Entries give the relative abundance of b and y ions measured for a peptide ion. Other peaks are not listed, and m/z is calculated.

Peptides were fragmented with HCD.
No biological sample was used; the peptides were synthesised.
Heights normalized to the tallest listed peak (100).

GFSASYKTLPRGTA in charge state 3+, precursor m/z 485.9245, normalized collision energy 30
Mz 205.097 Int 13 (b2)
Mz 251.143 Int 3 (y5^2)
Mz 292.129 Int 3 (b3)
Mz 363.166 Int 3 (b4)
Mz 422.256 Int 6 (y8^2)
Mz 501.278 Int 47 (y5)
Mz 503.788 Int 4 (y9^2)
Mz 547.304 Int 16 (y10^2)
Mz 582.822 Int 14 (y11^2)
Mz 614.362 Int 13 (y6)
Mz 626.338 Int 100 (y12^2)
Mz 715.410 Int 35 (y7)
Mz 842.404 Int 3 (b8)
Mz 843.505 Int 9 (y8)
Mz 1006.568 Int 3 (y9)
Mz 1093.600 Int 2 (y10)

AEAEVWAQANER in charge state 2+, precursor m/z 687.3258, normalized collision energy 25
Mz 175.119 Int 3 (y1)
Mz 201.087 Int 33 (b2)
Mz 272.124 Int 18 (b3)
Mz 304.162 Int 3 (y2)
Mz 401.167 Int 31 (b4)
Mz 418.204 Int 8 (y3)
Mz 437.712 Int 3 (y7^2)
Mz 487.246 Int 4 (y8^2)
Mz 489.242 Int 15 (y4)
Mz 500.235 Int 21 (b5)
Mz 587.286 Int 3 (y10^2)
Mz 617.300 Int 26 (y5)
Mz 686.314 Int 10 (b6)
Mz 688.337 Int 57 (y6)
Mz 757.352 Int 6 (b7)
Mz 874.417 Int 100 (y7)
Mz 885.410 Int 2 (b8)
Mz 956.447 Int 2 (b9)
Mz 973.485 Int 28 (y8)
Mz 1102.528 Int 9 (y9)
Mz 1173.565 Int 10 (y10)

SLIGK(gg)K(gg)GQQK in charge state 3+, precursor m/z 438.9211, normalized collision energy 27
Mz 147.113 Int 7 (y1)
Mz 201.123 Int 23 (b2)
Mz 275.171 Int 3 (y2)
Mz 314.207 Int 1 (b3)
Mz 351.698 Int 2 (y5^2)
Mz 428.256 Int 3 (b6^2)
Mz 460.251 Int 12 (y4)
Mz 472.767 Int 22 (y6^2)
Mz 501.278 Int 60 (y7^2)
Mz 520.796 Int 2 (b8^2)
Mz 557.820 Int 100 (y8^2)
Mz 614.362 Int 3 (y9^2)
Mz 702.389 Int 12 (y5)
Mz 944.527 Int 1 (y6)
Mz 1001.549 Int 4 (y7)

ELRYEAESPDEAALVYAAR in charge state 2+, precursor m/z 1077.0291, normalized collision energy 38
Mz 175.119 Int 71 (y1)
Mz 243.134 Int 10 (b2)
Mz 246.156 Int 10 (y2)
Mz 317.193 Int 16 (y3)
Mz 399.235 Int 35 (b3)
Mz 480.257 Int 26 (y4)
Mz 562.298 Int 13 (b4)
Mz 579.325 Int 13 (y5)
Mz 595.770 Int 10 (b10^2)
Mz 660.291 Int 29 (b11^2)
Mz 691.341 Int 29 (b5)
Mz 692.409 Int 6 (y6)
Mz 695.810 Int 32 (b12^2)
Mz 731.328 Int 23 (b13^2)
Mz 762.378 Int 13 (b6)
Mz 763.446 Int 13 (y7)
Mz 834.483 Int 39 (y8)
Mz 891.421 Int 48 (b7)
Mz 955.966 Int 10 (y17^2)
Mz 963.526 Int 100 (y9)
Mz 978.453 Int 39 (b8)
Mz 1012.508 Int 77 (y18^2)
Mz 1078.553 Int 10 (y10)
Mz 1175.605 Int 55 (y11)
Mz 1190.532 Int 61 (b10)
Mz 1262.638 Int 61 (y12)
Mz 1319.575 Int 13 (b11)
Mz 1390.612 Int 3 (b12)
Mz 1391.680 Int 16 (y13)
Mz 1461.649 Int 16 (b13)
Mz 1462.717 Int 35 (y14)
Mz 1574.733 Int 10 (b14)
Mz 1591.760 Int 13 (y15)
Mz 1754.823 Int 6 (y16)

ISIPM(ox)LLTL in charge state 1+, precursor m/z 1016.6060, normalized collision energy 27
Mz 233.150 Int 2 (y2)
Mz 558.296 Int 8 (b5)
Mz 671.380 Int 13 (b6)
Mz 703.406 Int 100 (y6)
Mz 784.464 Int 3 (b7)
Mz 816.490 Int 8 (y7)
Mz 885.511 Int 5 (b8)
Mz 903.522 Int 2 (y8)

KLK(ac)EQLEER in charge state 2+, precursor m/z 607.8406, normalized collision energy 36
Mz 175.119 Int 27 (y1)
Mz 242.186 Int 9 (b2)
Mz 304.162 Int 41 (y2)
Mz 412.292 Int 8 (b3)
Mz 433.204 Int 9 (y3)
Mz 487.251 Int 5 (y7^2)
Mz 543.793 Int 2 (y8^2)
Mz 546.288 Int 15 (y4)
Mz 669.393 Int 3 (b5)
Mz 674.347 Int 31 (y5)
Mz 782.477 Int 3 (b6)
Mz 803.389 Int 60 (y6)
Mz 911.520 Int 4 (b7)
Mz 973.495 Int 100 (y7)
Mz 1040.562 Int 2 (b8)
Mz 1086.579 Int 73 (y8)

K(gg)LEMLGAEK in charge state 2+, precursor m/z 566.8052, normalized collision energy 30
Mz 147.113 Int 14 (y1)
Mz 276.155 Int 11 (y2)
Mz 347.193 Int 5 (y3)
Mz 356.229 Int 21 (b2)
Mz 404.214 Int 26 (y4)
Mz 485.272 Int 13 (b3)
Mz 517.298 Int 15 (y5)
Mz 616.312 Int 6 (b4)
Mz 648.339 Int 28 (y6)
Mz 729.396 Int 7 (b5)
Mz 777.381 Int 100 (y7)
Mz 786.418 Int 3 (b6)
Mz 857.455 Int 7 (b7)
Mz 890.465 Int 37 (y8)
Mz 986.498 Int 4 (b8)

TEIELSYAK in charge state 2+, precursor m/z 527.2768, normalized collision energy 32
Mz 147.113 Int 7 (y1)
Mz 218.150 Int 13 (y2)
Mz 231.098 Int 100 (b2)
Mz 344.182 Int 6 (b3)
Mz 381.213 Int 17 (y3)
Mz 412.232 Int 2 (y7^2)
Mz 468.245 Int 29 (y4)
Mz 473.224 Int 3 (b4)
Mz 581.329 Int 39 (y5)
Mz 710.372 Int 55 (y6)
Mz 823.456 Int 88 (y7)
Mz 952.499 Int 7 (y8)

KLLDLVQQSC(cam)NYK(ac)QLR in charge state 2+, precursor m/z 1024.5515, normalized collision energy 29
Mz 175.119 Int 15 (y1)
Mz 242.186 Int 5 (b2)
Mz 288.203 Int 9 (y2)
Mz 355.270 Int 17 (b3)
Mz 416.262 Int 17 (y3)
Mz 470.297 Int 31 (b4)
Mz 583.381 Int 24 (b5)
Mz 586.367 Int 15 (y4)
Mz 682.450 Int 42 (b6)
Mz 749.430 Int 9 (y5)
Mz 810.508 Int 19 (b7)
Mz 863.473 Int 12 (y6)
Mz 938.567 Int 14 (b8)
Mz 960.504 Int 2 (y15^2)
Mz 1023.504 Int 25 (y7)
Mz 1110.536 Int 65 (y8)
Mz 1185.630 Int 2 (b10)
Mz 1238.595 Int 57 (y9)
Mz 1299.673 Int 2 (b11)
Mz 1366.653 Int 100 (y10)
Mz 1462.736 Int 3 (b12)
Mz 1465.722 Int 41 (y11)
Mz 1578.806 Int 25 (y12)
Mz 1632.841 Int 4 (b13)
Mz 1693.833 Int 21 (y13)
Mz 1806.917 Int 7 (y14)
Mz 1873.984 Int 2 (b15)

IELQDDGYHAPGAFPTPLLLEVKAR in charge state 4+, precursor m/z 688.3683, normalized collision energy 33
Mz 175.119 Int 7 (y1)
Mz 243.134 Int 100 (b2)
Mz 246.156 Int 7 (y2)
Mz 356.218 Int 8 (b3)
Mz 358.227 Int 5 (y6^2)
Mz 374.251 Int 11 (y3)
Mz 412.927 Int 1 (y11^3)
Mz 414.769 Int 9 (y7^2)
Mz 471.311 Int 3 (y8^2)
Mz 473.319 Int 23 (y4)
Mz 519.837 Int 72 (y9^2)
Mz 536.241 Int 3 (b9^2)
Mz 536.987 Int 3 (y15^3)
Mz 570.361 Int 4 (y10^2)
Mz 571.759 Int 2 (b10^2)
Mz 599.304 Int 1 (b5)
Mz 602.362 Int 38 (y5)
Mz 618.887 Int 18 (y11^2)
Mz 684.315 Int 3 (b13^2)
Mz 692.422 Int 7 (y12^2)
Mz 714.330 Int 2 (b6)
Mz 715.446 Int 50 (y6)
Mz 757.849 Int 3 (b14^2)
Mz 804.977 Int 13 (y15^2)
Mz 828.530 Int 38 (y7)
Mz 836.780 Int 1 (y23^3)
Mz 840.496 Int 2 (y16^2)
Mz 909.025 Int 2 (y17^2)
Mz 941.614 Int 13 (y8)
Mz 1038.667 Int 75 (y9)
Mz 1071.474 Int 3 (b9)
Mz 1134.095 Int 1 (y21^2)
Mz 1139.715 Int 10 (y10)
Mz 1236.767 Int 29 (y11)
Mz 1367.623 Int 3 (b13)
Mz 1514.691 Int 1 (b14)
Mz 1608.947 Int 3 (y15)

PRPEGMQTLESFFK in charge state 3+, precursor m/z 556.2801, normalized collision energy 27
Mz 147.113 Int 18 (y1)
Mz 254.161 Int 18 (b2)
Mz 269.143 Int 3 (b5^2)
Mz 294.181 Int 16 (y2)
Mz 334.663 Int 22 (b6^2)
Mz 385.708 Int 12 (y6^2)
Mz 398.692 Int 72 (b7^2)
Mz 436.232 Int 3 (y7^2)
Mz 441.250 Int 2 (y3)
Mz 449.216 Int 33 (b8^2)
Mz 480.257 Int 9 (b4)
Mz 500.261 Int 11 (y8^2)
Mz 505.758 Int 7 (b9^2)
Mz 528.282 Int 36 (y4)
Mz 537.278 Int 52 (b5)
Mz 570.279 Int 10 (b10^2)
Mz 657.324 Int 95 (y5)
Mz 668.318 Int 85 (b6)
Mz 707.340 Int 8 (y12^2)
Mz 770.408 Int 64 (y6)
Mz 796.377 Int 32 (b7)
Mz 871.456 Int 100 (y7)
Mz 897.425 Int 12 (b8)
Mz 999.515 Int 14 (y8)